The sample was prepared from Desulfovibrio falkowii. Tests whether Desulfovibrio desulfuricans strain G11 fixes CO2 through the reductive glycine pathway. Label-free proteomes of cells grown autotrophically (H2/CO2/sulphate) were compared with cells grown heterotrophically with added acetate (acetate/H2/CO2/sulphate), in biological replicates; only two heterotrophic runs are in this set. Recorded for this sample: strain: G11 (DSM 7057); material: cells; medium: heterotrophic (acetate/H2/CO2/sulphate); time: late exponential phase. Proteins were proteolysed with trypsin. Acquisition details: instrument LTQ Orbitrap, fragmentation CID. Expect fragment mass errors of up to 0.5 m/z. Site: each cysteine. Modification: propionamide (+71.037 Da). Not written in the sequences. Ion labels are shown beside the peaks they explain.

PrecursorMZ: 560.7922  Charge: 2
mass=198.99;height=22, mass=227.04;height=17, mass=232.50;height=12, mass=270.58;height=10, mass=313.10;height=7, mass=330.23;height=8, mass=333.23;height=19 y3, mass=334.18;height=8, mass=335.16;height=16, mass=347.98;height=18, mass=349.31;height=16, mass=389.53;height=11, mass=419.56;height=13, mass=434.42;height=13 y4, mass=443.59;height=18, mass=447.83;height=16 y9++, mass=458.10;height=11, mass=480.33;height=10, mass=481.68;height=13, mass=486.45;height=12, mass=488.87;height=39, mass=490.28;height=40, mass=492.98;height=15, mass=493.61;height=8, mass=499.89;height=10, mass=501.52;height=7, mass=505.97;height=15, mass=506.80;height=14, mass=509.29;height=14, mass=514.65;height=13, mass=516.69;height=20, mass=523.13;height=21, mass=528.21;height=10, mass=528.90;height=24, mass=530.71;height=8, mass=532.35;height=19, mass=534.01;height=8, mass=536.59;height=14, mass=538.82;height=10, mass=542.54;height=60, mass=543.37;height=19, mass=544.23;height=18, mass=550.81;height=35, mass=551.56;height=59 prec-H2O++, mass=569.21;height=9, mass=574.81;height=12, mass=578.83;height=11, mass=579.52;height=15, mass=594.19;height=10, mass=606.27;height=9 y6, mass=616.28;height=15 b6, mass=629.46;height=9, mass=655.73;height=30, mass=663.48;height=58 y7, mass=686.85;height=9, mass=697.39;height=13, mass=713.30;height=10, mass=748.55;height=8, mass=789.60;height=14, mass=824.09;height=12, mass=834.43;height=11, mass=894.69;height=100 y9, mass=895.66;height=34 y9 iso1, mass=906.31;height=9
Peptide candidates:
#1 IIGCGTATTGR (confidence 99%)
Calculated monoisotopic mass: 1119.5706 Da
Mass error: -0.7 ppm
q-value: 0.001
From protein: Aldehyde ferredoxin oxidoreductase C-terminal domain-containing protein (Defa_04250, A0ABQ0E5E6)
Location: 391-401
Measured neutral mass: 1119.570 Da